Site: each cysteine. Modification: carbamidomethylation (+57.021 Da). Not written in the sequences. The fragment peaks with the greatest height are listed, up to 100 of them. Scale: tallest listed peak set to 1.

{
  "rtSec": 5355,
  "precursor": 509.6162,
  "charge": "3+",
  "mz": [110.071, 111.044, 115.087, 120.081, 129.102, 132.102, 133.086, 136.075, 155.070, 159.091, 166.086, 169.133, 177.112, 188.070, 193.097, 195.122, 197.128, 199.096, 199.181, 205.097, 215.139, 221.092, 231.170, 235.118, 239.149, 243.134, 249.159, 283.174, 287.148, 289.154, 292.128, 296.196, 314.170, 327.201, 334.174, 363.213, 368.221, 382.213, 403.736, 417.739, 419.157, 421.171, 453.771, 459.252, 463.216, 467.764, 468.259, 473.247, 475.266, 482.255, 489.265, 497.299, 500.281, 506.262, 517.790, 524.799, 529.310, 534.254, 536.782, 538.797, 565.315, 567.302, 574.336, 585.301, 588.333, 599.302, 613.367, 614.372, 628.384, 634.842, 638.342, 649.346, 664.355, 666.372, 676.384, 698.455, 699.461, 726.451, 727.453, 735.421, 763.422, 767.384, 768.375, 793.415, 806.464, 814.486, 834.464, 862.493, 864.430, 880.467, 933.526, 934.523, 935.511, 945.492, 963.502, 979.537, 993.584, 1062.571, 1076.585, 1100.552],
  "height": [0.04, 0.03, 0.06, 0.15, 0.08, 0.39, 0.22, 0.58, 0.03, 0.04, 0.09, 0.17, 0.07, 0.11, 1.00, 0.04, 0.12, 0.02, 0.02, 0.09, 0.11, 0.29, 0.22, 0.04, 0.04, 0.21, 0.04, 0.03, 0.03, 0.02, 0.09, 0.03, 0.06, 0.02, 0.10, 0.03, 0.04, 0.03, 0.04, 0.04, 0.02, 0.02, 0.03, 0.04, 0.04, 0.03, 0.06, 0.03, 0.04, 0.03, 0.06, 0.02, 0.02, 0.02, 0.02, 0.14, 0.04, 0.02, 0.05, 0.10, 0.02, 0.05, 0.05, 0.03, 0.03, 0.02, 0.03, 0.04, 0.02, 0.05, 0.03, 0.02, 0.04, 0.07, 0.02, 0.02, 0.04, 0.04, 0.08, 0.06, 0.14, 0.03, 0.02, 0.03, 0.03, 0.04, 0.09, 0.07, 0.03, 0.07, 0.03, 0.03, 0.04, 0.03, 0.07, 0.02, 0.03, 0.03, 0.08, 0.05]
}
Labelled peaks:
| m/z | ion |
|---|---|
| 193.097 | a2 |
| 136.075 | imm(Y) |
| 132.102 | y1 |
| 221.092 | b2 |
| 231.170 | y2 |
| 243.134 | IE internal |
| 169.133 | PV-CO internal |
| 120.081 | imm(F) |
| 197.128 | PV internal |
| 215.139 | IE-CO internal |
| 334.174 | b3 |
| 205.097 | GF internal |
| 735.421 | y13 2+ |
| 314.170 | IEA internal |
| 567.302 | PHKGF internal |
| 1100.552 | b10 |
| 235.118 | PH internal |
| 110.071 | imm(H) |
| 664.355 | PHKGFP internal |
| 463.216 | b4 |
| 588.333 | y11-H2O 2+ |
| 993.584 | y9 |
| 363.213 | PHK internal |
| 296.196 | PVV internal |
| 768.375 | b7 |
| 506.262 | a5 |
| 534.254 | b5 |
| 497.299 | y9 2+ |
| 599.302 | b11 2+ |
ID: GYIEAPHKGFPVVL, 0.99
Mods: none
Chemical formula: C74H111N17O18
Calculated monoisotopic mass: 1525.8293 Da
Error: -1.7 ppm
Explained intensity: 54%
Bond coverage: 10 of 13
Source protein: Protein-arginine deiminase type-2 (PADI2, Q9Y2J8)
Residues: 356-369
Protein's organism: Homo sapiens
Order not fixed by the main ion series: P6-H7, K8-F10

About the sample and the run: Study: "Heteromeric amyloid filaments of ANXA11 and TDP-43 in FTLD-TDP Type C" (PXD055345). The sample is from Homo sapiens. Experimental condition: material: prefrontal cortex, sarkosyl-insoluble filament extract; clinical group: FTLD-TDP type C; extract: sarkosyl-insoluble, chymotrypsin digest; fraction: 1. Digestion was done with chymotrypsin. Setup: Q Exactive Plus, HCD.